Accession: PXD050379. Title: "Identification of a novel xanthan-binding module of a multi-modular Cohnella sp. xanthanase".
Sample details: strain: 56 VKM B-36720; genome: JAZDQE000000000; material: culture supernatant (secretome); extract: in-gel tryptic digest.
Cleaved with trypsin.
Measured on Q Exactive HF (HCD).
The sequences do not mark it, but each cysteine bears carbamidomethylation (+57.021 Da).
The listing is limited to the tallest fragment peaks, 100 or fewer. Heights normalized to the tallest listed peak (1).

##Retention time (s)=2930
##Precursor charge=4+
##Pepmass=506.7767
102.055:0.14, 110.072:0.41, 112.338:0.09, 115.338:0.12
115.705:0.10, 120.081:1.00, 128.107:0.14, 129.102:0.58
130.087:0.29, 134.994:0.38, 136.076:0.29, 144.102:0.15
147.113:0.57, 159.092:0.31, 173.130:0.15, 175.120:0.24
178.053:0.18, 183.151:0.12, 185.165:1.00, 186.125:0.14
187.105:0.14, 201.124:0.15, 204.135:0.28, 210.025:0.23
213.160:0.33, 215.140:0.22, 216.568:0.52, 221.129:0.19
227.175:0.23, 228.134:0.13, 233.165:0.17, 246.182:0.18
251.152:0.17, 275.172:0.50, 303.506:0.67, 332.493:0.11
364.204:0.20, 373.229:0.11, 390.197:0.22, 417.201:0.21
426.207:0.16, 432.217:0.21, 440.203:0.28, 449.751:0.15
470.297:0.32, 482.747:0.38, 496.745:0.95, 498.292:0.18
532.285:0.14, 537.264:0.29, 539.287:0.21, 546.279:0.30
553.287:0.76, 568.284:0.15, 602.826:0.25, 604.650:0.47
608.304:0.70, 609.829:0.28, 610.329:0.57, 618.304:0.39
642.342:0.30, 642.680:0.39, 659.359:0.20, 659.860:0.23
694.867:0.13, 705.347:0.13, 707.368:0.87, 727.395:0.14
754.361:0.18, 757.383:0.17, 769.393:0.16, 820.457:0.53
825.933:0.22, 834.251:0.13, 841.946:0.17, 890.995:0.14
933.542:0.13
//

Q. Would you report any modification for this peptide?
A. No modification to report.

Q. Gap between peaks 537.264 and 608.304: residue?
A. Difference 71.040, in line with alanine (A) (residue mass 71.037).

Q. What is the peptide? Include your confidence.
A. VLEEERPTHLIVAFDAGK
ID confidence: 99%

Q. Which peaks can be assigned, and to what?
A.
147.113	y1
204.135	y2
275.172	y3
390.197	y4
537.264	y5
608.304	y6
707.368	y7
820.457	y8
933.542	y9
841.946	y15 2+
604.650	y16 3+
642.342	y17 3+
213.160	b2
546.279	b9 2+
602.826	b10 2+
659.359	b11 2+
129.102	y1-H2O
130.087	y1-NH3
186.125	y2-H2O
187.105	y2-NH3
185.165	a2
102.055	immonium E
110.072	immonium H
120.081	immonium F
642.680	y17 3+ isotope
659.860	b11 2+ isotope

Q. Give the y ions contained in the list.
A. y1, y2, y3, y4, y5, y6, y7, y8, y9, y15, y16 and y17.

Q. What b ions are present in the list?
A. b2, b9, b10 and b11.

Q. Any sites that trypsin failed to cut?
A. Missed cleavages: none.

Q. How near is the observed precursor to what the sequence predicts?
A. The calculated value is m/z 506.7757, and the resulting error is +1.9 ppm.